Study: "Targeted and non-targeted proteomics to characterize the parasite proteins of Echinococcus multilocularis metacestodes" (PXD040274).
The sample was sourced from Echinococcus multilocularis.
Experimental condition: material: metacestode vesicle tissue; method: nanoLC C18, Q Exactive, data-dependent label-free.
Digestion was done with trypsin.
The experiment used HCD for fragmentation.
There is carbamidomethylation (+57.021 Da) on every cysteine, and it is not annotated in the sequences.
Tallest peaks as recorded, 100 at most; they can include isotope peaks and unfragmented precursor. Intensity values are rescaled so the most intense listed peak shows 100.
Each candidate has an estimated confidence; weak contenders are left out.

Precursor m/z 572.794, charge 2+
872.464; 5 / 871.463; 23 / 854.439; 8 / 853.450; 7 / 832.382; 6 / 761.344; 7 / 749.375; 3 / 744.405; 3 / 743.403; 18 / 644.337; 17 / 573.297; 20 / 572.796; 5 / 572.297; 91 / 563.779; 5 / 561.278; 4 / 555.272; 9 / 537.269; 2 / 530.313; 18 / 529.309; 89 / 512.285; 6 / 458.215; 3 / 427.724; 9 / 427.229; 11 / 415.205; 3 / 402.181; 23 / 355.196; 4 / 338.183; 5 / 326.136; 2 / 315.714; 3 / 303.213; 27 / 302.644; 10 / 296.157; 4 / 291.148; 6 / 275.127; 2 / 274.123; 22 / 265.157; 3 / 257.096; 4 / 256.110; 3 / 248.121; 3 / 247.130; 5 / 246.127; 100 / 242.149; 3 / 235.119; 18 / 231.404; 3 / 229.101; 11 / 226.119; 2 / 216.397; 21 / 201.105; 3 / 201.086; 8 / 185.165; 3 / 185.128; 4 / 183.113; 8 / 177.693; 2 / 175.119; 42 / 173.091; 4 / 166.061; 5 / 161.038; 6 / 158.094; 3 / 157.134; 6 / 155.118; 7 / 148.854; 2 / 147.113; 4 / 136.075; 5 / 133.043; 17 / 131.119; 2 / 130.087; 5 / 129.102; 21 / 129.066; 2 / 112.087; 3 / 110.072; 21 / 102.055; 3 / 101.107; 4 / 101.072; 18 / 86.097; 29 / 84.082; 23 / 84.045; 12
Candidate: CLQVDPEKR
Conf.: confident
Mods: only the fixed ones; Chemical formula: C47H81N15O16S; Intensity explained: 61%; Backbone bonds with an ion: 6 of 8; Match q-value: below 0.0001; Taxon: Echinococcus multilocularis; Observed mass: 1143.573 Da; Order taken from the database: C1-L2, P6-E7
Matched peaks: 84.045 is imm. E-H2O; 84.082 is imm. K-NH3; 86.097 is imm. L/I; 101.072 is imm. Q; 101.107 is imm. K; 102.055 is imm. E; 112.087 is imm. R-NH3; 133.043 is a(1); 158.094 is y(1)-NH3; 175.119 is y(1); 242.149 is internal-LQ; 246.127 is a(2); 247.130 is a(2) isotope; 256.110 is b(2)-H2O; 265.157 is y(4)++; 274.123 is b(2); 275.127 is b(2) isotope; 303.213 is y(2); 355.196 is internal-PEK; 402.181 is b(3); 427.229 is y(7)-H2O++; 427.724 is y(7)-NH3++; 512.285 is y(4)-NH3; 529.309 is y(4); 530.313 is y(4) isotope; 572.796 is parent++; 644.337 is y(5); 743.403 is y(6); 744.405 is y(6) isotope; 853.450 is y(7)-H2O; 854.439 is y(7)-NH3; 871.463 is y(7); 872.464 is y(7) isotope